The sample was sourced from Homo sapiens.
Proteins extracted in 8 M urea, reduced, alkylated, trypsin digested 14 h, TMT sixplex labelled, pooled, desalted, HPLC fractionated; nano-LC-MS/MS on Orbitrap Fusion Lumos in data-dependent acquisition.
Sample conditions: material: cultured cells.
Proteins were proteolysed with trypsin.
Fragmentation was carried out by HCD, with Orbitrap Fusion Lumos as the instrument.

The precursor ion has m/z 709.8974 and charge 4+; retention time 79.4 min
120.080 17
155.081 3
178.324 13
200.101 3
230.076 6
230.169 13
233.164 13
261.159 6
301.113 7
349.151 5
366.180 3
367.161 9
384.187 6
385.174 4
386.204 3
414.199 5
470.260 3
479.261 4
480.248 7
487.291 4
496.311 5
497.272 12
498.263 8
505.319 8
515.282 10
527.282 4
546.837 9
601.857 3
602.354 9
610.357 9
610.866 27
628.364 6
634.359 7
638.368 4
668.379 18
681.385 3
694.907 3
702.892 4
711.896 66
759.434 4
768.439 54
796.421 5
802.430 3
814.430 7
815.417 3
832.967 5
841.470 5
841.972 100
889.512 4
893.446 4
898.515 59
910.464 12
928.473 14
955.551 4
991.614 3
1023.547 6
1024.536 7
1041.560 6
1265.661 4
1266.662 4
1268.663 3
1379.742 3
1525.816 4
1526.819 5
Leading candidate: QATTIIADNIIFLSDQTK(tmt)EK(tmt)E
Est. probability: 0.99
Chemical formula: C120[13C]8H212N28[15N]2O41 | Monoisotopic mass: 2835.5635 Da | Share of listed intensity explained: 83% | Backbone bonds with an ion: 15 of 20 | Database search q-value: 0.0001 | Protein: Single-stranded DNA-binding protein, mitochondrial (SSBP1, Q04837) | Species: Homo sapiens | Neutral mass: 2835.560 Da | Stretches of unproven order: Q1-A2, T3-I5, A7-D8, K20-E21
Fragment matches: F immonium (120.080) | b2 (200.101) | internal DN (230.076) | cleaved tag (230.169) | internal IF-CO (233.164) | internal IF (261.159) | internal ADN (301.113) | b4-H2O (384.187) | b4-NH3 (385.174) | internal IADN (414.199) | y4^2+ (496.311) | b5-H2O (497.272) | y2 (505.319) | b5 (515.282) | y5^2+ (546.837) | y6-H2O^2+ (601.857) | y6-NH3^2+ (602.354) | b6-H2O (610.357) | y6^2+ (610.866) | b6 (628.364) | y3 (634.359) | y7^2+ (668.379) | y8-H2O^2+ (702.892) | y8^2+ (711.896) | y9-H2O^2+ (759.434) | y9^2+ (768.439) | b8-H2O (796.421) | b8 (814.430) | y10-H2O^2+ (832.967) | y10^2+ (841.972) | y11-H2O^2+ (889.512) | y11^2+ (898.515) | b9-H2O (910.464) | b9 (928.473) | y4 (991.614) | b10-H2O (1023.547) | b10-NH3 (1024.536) | b10 (1041.560)